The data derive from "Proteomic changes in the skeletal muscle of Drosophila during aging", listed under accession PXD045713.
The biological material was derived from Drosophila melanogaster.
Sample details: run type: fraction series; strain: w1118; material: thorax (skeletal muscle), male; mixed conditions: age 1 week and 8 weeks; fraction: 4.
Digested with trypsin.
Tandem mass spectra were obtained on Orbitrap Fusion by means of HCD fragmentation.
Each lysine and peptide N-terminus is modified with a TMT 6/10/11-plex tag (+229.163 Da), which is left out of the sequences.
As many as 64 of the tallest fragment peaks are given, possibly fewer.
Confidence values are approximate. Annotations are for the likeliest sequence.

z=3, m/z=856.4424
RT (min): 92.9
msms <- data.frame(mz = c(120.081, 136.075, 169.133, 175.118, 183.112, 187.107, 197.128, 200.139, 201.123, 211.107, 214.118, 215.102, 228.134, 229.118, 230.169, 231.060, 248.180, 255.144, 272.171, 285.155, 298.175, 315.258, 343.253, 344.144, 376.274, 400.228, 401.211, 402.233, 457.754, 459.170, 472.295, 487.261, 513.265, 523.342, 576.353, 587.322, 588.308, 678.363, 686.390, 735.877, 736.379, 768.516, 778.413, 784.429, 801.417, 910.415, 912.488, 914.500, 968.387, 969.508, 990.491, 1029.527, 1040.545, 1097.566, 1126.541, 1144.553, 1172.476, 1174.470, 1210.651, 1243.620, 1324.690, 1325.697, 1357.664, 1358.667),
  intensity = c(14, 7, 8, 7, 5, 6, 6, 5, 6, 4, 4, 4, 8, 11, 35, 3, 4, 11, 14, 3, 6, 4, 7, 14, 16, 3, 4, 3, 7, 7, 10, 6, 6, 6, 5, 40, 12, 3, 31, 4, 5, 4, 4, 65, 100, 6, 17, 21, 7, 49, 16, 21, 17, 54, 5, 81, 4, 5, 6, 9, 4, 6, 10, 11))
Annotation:
175.118,y1
272.171,y2
400.228,y3
487.261,y4
588.308,y5
784.429,y7
912.488,y9
969.508,y10
1040.545,y11
1097.566,y12
1210.651,y13
1324.690,y14
343.253,b1
472.295,b2
587.322,b3
686.390,b4
801.417,b5
914.500,b6
1029.527,b7
1144.553,b8
1243.620,b9
1357.664,b10
255.144,y2-NH3
1126.541,b8-H2O
315.258,a1
169.133,internal PV-CO
183.112,internal VT-H2O
187.107,internal DV-CO
197.128,internal PV
200.139,internal NL-CO
201.123,internal VT
214.118,internal VN
215.102,internal DV
228.134,internal NL
229.118,internal DL
231.060,internal DD
285.155,internal NLG
298.175,internal PVT
344.144,internal EDV
459.170,internal EDVD
513.265,internal PVTSQ
230.169,tag ion
1325.697,y14 13C
1358.667,b10 13C
Top candidate: LEDVDLDDVNLGAGGAPVTSQPR 99%
Bonds covered: 20 of 22; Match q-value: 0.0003; From protein: DnaJ homolog subfamily C member 5 homolog (Csp, Q03751); Species: Drosophila melanogaster; Order not fixed by the main ion series: G15-A16, P17-V18